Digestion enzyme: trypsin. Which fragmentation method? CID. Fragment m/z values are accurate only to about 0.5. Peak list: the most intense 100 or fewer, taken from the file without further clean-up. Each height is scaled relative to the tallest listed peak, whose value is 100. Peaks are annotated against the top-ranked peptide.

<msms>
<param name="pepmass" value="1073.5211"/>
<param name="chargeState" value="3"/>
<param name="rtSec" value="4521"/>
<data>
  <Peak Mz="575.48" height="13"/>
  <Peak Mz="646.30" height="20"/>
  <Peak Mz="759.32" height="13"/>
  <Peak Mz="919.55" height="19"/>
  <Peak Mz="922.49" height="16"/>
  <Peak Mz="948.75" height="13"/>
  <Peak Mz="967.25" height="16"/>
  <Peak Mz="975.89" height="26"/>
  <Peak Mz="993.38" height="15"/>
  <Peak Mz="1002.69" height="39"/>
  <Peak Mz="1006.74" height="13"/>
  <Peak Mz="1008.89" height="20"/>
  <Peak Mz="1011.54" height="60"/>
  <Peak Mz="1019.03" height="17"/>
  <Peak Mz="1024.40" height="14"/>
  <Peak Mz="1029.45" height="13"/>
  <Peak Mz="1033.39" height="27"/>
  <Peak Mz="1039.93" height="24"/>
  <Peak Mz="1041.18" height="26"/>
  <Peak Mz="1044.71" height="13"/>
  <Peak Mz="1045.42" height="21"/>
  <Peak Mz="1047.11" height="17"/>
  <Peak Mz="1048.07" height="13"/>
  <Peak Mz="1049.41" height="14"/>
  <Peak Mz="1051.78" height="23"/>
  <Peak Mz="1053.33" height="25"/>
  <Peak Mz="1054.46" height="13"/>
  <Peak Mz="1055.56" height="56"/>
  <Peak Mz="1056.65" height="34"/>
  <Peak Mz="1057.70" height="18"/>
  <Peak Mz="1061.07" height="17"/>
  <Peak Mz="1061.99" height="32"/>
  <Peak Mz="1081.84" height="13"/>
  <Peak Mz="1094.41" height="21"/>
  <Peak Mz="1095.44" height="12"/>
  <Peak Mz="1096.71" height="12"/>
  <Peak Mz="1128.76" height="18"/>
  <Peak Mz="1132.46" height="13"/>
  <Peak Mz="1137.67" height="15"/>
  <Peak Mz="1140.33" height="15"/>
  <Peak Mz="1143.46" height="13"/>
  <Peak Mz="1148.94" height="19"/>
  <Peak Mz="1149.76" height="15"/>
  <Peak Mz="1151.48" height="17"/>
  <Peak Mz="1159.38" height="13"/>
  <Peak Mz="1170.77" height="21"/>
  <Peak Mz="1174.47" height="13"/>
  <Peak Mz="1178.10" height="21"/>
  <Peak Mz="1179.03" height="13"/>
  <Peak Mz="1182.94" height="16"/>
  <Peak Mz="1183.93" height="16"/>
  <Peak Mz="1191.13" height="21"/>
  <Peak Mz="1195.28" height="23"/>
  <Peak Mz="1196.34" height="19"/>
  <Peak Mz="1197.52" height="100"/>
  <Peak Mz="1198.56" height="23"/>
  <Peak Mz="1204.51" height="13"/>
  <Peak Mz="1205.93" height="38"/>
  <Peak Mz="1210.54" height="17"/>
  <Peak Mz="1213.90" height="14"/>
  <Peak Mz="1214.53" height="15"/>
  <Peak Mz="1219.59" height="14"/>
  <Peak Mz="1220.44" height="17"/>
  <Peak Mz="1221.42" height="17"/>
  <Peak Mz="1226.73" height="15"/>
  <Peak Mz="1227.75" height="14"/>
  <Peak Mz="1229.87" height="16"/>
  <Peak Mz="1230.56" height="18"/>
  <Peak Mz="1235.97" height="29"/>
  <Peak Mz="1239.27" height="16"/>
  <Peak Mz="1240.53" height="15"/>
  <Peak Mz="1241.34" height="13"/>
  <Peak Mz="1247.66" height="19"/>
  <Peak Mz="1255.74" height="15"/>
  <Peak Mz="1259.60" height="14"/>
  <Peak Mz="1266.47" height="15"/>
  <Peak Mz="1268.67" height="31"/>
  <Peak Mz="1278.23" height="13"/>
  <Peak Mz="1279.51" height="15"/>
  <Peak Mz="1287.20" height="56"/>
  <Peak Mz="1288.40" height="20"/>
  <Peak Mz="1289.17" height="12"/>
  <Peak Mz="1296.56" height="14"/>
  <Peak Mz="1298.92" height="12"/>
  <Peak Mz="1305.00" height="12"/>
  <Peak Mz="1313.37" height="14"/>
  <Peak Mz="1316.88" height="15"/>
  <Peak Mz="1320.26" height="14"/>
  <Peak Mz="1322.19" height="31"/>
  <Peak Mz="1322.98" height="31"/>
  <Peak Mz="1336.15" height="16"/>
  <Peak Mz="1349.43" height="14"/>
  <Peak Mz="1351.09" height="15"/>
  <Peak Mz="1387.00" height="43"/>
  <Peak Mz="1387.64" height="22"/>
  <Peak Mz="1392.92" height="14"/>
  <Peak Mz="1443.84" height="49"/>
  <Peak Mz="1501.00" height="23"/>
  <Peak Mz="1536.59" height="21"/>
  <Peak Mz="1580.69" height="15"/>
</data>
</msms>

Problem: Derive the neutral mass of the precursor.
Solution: The expression (m/z − 1.00728) × 3 evaluates to 3217.541 Da.

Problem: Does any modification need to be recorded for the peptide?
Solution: Yep: oxidation on M21.

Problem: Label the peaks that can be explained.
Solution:
- y5, 575.48
- y6, 646.30
- y7, 759.32
- b17^2, 919.55
- y8, 922.49
- b18^2, 975.89
- y9, 993.38
- b19^2, 1011.54
- b20^2, 1039.93
- b22^2, 1148.94
- y11, 1197.52
- y11 13C, 1198.56
- b23^2, 1230.56
- y12, 1268.67
- b24^2, 1287.20
- b26^2, 1387.00
- b27^2, 1443.84
- b14, 1580.69

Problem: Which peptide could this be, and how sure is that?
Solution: VLTEAGTKEDEYMIGEAIAGM(+15.99)AYLAELDAK
Assignment confidence: firm, 99%
Close rivals: -

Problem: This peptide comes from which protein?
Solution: Uncharacterized protein (A0A8W8M9W7), residues 232 to 261.